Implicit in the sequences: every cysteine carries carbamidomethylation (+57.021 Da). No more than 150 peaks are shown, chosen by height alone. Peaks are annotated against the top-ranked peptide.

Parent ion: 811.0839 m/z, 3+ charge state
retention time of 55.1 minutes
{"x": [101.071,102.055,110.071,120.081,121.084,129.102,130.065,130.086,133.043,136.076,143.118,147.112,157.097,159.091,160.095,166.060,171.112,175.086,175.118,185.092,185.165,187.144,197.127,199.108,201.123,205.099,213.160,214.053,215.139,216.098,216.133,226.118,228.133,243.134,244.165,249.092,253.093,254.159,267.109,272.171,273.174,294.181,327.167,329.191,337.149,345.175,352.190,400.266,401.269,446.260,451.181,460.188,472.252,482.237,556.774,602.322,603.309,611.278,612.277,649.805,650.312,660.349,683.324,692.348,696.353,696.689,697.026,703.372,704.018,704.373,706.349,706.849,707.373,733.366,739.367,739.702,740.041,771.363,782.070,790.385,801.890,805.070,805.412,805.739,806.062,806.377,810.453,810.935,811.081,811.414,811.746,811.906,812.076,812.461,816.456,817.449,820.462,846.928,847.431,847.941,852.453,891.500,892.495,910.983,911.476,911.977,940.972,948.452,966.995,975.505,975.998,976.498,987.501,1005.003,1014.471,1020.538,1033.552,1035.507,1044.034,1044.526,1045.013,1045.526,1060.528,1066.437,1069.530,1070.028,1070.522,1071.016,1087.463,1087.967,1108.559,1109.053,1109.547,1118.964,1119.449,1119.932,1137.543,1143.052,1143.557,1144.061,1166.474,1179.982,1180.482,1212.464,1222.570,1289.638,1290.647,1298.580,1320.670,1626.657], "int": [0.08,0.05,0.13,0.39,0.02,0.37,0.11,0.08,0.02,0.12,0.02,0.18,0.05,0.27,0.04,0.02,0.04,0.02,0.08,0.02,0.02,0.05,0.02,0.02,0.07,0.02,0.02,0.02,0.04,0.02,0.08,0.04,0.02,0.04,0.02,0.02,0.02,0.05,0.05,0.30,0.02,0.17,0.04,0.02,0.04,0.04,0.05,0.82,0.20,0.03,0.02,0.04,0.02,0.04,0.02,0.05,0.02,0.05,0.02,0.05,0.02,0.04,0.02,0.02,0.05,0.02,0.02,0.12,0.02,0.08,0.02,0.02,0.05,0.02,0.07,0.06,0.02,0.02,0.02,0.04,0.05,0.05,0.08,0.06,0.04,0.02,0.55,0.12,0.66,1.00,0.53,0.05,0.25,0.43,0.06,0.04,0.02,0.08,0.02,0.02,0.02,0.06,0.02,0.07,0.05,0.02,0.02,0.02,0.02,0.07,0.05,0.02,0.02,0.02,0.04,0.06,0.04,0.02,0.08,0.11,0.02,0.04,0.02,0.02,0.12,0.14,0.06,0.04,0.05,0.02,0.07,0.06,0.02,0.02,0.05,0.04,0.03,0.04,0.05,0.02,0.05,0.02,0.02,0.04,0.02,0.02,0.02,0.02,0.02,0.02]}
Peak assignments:
147.112,y1 +K
294.181,y2 +F
707.373,y5 +RQE
820.462,y6 +L
891.500,y7 +A
446.260,y7(2+)
1020.538,y8 +E
660.349,y11(2+) +GEL
790.385,y13(2+) +ME
846.928,y14(2+) +L
910.983,y15(2+) +K
975.505,y16(2+) +E
1044.034,y17(2+) +H
696.353,y17(3+)
1108.559,y18(2+) +E
782.070,y19(3+) +K
216.133,b2 +SK
345.175,b3 +E
482.237,b4 +H
611.278,b5 +E
739.367,b6 +K
852.453,b7 +L
556.774,b9(2+) +ME
1298.580,b11 +GE
649.805,b11(2+)
706.349,b12(2+) +L
806.377,b14(2+) +EA
940.972,b16(2+) +LR
1005.003,b17(2+) +Q
1069.530,b18(2+) +E
1143.052,b19(2+) +F
129.102,y1-H2O
130.086,y1-NH3
966.995,y16-NH3(2+)
1035.507,y17-NH3(2+)
199.108,b2-NH3
327.167,b3-H2O
1060.528,b18-H2O(2+)
805.070,parent-H2O(3+)
811.081,parent(3+)
101.071,imm Q
102.055,imm E
110.071,imm H
120.081,imm F
121.084,imm F M+1
612.277,b5 M+1
650.312,b11(2+) M+1
696.689,y17(3+) M+1
697.026,y17(3+) M+2
706.849,b12(2+) M+1
811.414,parent(3+) M+1
811.746,parent(3+) M+2
812.076,parent(3+) M+3
847.431,y14(2+) M+1
892.495,y7 M+1
975.998,y16(2+) M+1
976.498,y16(2+) M+2
1070.028,b18(2+) M+1
1070.522,b18(2+) M+2
1071.016,b18(2+) M+3
1109.053,y18(2+) M+1
1109.547,y18(2+) M+2
1143.557,b19(2+) M+1
1144.061,b19(2+) M+2
Interpretation: SKEHEKLMEGELEALRQEFK
Confidence: confident, 99%
Modifications: none
Elemental formula: C105H171N29O35S
Calculated monoisotopic mass: 2430.2213 Da
Taxon: Homo sapiens
Measured neutral mass: 2430.230 Da

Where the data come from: Organism of origin: Homo sapiens. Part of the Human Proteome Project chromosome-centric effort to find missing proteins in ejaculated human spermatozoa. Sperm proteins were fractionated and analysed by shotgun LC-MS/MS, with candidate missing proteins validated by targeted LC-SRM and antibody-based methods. Conditions of this sample: material: ejaculated spermatozoa. The protein sample was treated with trypsin for digestion. Dissociation method: HCD.